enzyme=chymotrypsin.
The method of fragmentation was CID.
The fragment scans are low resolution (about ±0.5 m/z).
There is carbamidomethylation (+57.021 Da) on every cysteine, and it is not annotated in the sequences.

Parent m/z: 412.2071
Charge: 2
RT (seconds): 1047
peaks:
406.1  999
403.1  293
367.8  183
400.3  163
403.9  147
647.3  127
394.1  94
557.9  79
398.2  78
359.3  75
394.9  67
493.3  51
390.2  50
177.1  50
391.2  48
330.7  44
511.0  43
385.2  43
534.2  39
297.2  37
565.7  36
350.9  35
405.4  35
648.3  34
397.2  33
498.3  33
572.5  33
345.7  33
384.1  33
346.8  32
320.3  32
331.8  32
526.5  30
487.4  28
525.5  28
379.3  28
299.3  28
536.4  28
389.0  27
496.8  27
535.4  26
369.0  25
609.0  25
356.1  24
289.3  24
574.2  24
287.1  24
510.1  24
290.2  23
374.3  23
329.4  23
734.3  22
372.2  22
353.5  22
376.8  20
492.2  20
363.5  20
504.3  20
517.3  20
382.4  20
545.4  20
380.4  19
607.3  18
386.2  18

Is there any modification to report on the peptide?
No modification to report.

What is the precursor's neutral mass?
M = (m/z − 1.00728) × 2 = 822.400 Da.

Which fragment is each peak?
177.1: y_2 +SA
406.1: b_4
534.2: b_5 +Q
647.3: b_6 +I
734.3: b_7 +S
367.8: b_7 2+
400.3: y_4-H2O
403.1: precursor-H2O 2+
648.3: b_6 isotope

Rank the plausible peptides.
* NHPGQISA	98%